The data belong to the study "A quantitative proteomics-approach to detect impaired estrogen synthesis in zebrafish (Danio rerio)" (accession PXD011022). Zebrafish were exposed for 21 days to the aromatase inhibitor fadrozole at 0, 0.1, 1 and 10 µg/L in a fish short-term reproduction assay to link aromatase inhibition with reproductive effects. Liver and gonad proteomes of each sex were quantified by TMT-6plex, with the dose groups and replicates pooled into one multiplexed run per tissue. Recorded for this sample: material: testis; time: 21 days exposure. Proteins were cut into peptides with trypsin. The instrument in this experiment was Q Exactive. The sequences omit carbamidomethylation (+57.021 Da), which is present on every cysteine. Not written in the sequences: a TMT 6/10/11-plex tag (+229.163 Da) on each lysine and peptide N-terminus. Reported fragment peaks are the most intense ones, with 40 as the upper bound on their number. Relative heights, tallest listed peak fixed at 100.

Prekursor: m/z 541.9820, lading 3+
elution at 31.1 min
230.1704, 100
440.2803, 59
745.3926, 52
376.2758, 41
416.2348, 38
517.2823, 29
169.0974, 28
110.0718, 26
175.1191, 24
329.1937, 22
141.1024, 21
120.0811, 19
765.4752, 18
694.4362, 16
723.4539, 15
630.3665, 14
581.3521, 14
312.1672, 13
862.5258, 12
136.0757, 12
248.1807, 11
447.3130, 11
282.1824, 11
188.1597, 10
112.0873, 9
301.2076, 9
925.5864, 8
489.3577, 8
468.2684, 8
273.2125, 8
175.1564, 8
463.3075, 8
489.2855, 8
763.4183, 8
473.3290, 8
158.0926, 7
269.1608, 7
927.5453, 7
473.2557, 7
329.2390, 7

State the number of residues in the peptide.
The peptide is 13 residues long.

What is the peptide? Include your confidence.
ADTLDPALLRPGR
Certainty: 99%
Lower-ranked matches: n/a

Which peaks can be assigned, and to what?
175.1191 y1
329.1937 y3
440.2803 y8²⁺
301.2076 b1
416.2348 b2
517.2823 b3
630.3665 b4
745.3926 b5
158.0926 y1-NH3
312.1672 y3-NH3
468.2684 y4-NH3
581.3521 y5-NH3
694.4362 y6-NH3
765.4752 y7-NH3
862.5258 y8-NH3
273.2125 a1
489.2855 a3
141.1024 internal-PA-CO
169.0974 internal-PA
282.1824 internal-PAL
112.0873 imm. R-NH3
230.1704 intact tag